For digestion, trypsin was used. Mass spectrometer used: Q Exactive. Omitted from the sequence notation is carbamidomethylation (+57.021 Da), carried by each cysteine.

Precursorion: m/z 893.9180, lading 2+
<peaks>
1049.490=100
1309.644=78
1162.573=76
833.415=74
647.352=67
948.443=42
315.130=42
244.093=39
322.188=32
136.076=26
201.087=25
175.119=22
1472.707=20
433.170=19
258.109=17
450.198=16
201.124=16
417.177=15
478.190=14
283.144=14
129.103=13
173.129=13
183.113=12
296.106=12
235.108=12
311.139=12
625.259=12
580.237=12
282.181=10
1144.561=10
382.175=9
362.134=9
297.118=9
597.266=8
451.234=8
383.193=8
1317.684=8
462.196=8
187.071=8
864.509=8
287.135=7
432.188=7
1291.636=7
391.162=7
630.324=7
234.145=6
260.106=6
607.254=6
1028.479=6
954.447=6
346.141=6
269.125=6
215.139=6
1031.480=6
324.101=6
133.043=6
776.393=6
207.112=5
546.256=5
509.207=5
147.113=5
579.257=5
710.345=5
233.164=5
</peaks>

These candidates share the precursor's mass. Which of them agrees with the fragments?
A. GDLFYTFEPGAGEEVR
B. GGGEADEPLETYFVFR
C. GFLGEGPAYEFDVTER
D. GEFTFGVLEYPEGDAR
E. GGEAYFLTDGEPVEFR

Answer: E (GGEAYFLTDGEPVEFR).

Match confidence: near certain
Assigned peaks: y_9 1049.490, y_11 1309.644, y_10 1162.573, y_7 833.415, y_5 647.352, y_8 948.443, b_4 315.130, b_3 244.093, y_2 322.188, Y immonium 136.076, EA internal 201.087, y_1 175.119, y_12 1472.707, GEA internal 258.109, a_5 450.198, b_5 478.190, YF-CO internal 283.144, AY internal 235.108, YF internal 311.139, b_6 625.259, y_10-H2O 1144.561, AYF internal 382.175, b_4-H2O 297.118, a_6 597.266, y_3 451.234, GEPV internal 383.193, GE internal 187.071, a_4 287.135, y_11-H2O 1291.636, y_5-NH3 630.324, b_6-H2O 607.254, LT internal 215.139, y_9-H2O 1031.480, y_6 776.393, AY-CO internal 207.112